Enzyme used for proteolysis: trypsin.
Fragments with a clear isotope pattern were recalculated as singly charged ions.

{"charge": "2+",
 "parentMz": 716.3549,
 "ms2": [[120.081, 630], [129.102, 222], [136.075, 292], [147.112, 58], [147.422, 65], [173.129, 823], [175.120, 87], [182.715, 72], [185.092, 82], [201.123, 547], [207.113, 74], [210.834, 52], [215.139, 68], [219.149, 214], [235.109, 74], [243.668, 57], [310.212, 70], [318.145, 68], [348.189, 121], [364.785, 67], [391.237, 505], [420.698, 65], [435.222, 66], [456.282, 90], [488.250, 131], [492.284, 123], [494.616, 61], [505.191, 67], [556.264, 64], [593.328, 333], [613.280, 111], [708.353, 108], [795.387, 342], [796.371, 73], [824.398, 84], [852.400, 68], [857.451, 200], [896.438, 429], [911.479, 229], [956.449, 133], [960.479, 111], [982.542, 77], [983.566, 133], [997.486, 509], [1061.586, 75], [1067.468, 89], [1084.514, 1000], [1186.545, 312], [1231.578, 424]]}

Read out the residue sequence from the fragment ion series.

At charge 2+, a precursor m/z of 716.3549 gives a neutral mass of 1430.695 Da.

y series | from C-terminus | start H2O + H+ (19.018):
y1 147.112: +128.094 = K
y3 391.237: +244.125 = a gap that may be F + P, or L/I + M (this step gives no order)
y4 492.284: +101.047 = T
y5 593.328: +101.044 = T
y6 708.353: +115.025 = a gap consistent with D
y7 795.387: +87.034 = S
y8 896.438: +101.051 = T
y9 997.486: +101.048 = T
y10 1084.514: +87.028 = S
y11 1231.578: +147.064 = F
Delta mass, final y ion to intact peptide (MH+): 200.12 = a gap that may be L/I + S, or T + V (this step gives no order)

Beginning at a proton (1.007), read the b ions from the N-terminus:
b2 201.123: +200.116 = a gap that may be L/I + S, or T + V (this step gives no order)
b3 348.189: +147.066 = F
b4 435.222: +87.033 = S

The steps fix <gap 200.116>FSTTS<gap 115.025>TT<gap 244.125>K, where a mass stands for residues that they leave open.

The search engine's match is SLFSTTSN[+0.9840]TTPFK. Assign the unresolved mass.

The gap of 200.116 is SL, calculated 200.116.
The gap of 115.025 is N[+0.9840], calculated 115.027.
The gap of 244.125 is PF, calculated 244.121.
Peptide mass: 1430.693 Da (calculated).

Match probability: 99%
Explained peaks: 147.112 (y1) | 391.237 (y3) | 492.284 (y4) | 593.328 (y5) | 708.353 (y6) | 795.387 (y7) | 896.438 (y8) | 997.486 (y9) | 1084.514 (y10) | 1231.578 (y11) | 201.123 (b2) | 348.189 (b3) | 435.222 (b4) | 129.102 (y1-H2O) | 173.129 (a2) | 207.113 (internal FS-CO) | 235.109 (internal FS) | 120.081 (immonium F)